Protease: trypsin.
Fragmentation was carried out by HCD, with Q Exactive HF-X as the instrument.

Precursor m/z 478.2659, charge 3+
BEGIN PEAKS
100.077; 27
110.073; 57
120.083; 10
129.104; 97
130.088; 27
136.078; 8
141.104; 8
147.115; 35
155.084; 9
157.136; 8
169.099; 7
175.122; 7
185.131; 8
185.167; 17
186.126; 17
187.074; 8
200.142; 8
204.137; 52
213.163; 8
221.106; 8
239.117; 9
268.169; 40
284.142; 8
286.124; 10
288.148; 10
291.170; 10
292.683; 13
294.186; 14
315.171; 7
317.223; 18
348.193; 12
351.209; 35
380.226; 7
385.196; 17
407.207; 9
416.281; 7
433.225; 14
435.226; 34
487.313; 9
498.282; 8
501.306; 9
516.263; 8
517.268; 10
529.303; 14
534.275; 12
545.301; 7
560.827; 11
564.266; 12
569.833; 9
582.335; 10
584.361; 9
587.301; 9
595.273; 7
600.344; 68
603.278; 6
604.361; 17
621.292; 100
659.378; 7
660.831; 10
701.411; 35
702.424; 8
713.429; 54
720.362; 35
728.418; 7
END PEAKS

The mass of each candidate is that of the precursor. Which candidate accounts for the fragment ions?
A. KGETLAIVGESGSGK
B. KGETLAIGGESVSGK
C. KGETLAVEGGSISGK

Choice A (KGETLAIVGESGSGK). How many b and y ions does each candidate match? 13 for A, 9 for B and 7 for C.

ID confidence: 0.99
Peak assignments: {"y1-18": 129.104, "y1-17": 130.088, "y1": 147.115, "internal LA-28": 157.136, "b2-17": 169.099, "internal LA": 185.131, "internal IV-28": 185.167, "b2": 186.126, "internal GE": 187.074, "y2": 204.137, "internal IV": 213.163, "y3": 291.170, "b3": 315.171, "y4": 348.193, "y5": 435.226, "a5": 501.306, "b5": 529.303, "y6": 564.266, "b6-18": 582.335, "b6": 600.344, "y7-18": 603.278, "y7": 621.292, "b7": 713.429, "y8": 720.362}